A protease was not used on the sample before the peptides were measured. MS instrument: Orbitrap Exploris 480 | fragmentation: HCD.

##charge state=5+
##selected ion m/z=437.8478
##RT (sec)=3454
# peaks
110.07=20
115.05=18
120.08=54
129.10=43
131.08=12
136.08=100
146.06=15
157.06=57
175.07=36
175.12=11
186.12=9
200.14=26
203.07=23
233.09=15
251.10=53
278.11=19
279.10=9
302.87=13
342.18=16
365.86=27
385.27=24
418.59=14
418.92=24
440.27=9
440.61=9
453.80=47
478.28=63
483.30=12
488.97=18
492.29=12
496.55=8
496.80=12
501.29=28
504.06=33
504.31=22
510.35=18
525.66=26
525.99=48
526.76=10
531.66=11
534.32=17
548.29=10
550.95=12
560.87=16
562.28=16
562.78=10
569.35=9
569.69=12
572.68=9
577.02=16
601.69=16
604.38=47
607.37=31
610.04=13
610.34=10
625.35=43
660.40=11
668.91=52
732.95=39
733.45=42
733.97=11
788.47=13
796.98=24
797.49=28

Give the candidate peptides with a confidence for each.
1. SDYNIQKESTLHLVLRLR | secure

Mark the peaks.
110.07	imm H
136.08	imm Y
175.07	a2
175.12	y1
203.07	b2
302.87	y7^3
385.27	y6^2
453.80	y7^2
488.97	y12^3
510.35	y8^2
531.66	y13^3
560.87	y9^2
569.35	y14^3
569.69	y14^3 M+1
604.38	y10^2
607.37	y15^3
668.91	y11^2
732.95	y12^2
733.45	y12^2 M+1
788.47	y13-17^2
796.98	y13^2
797.49	y13^2 M+1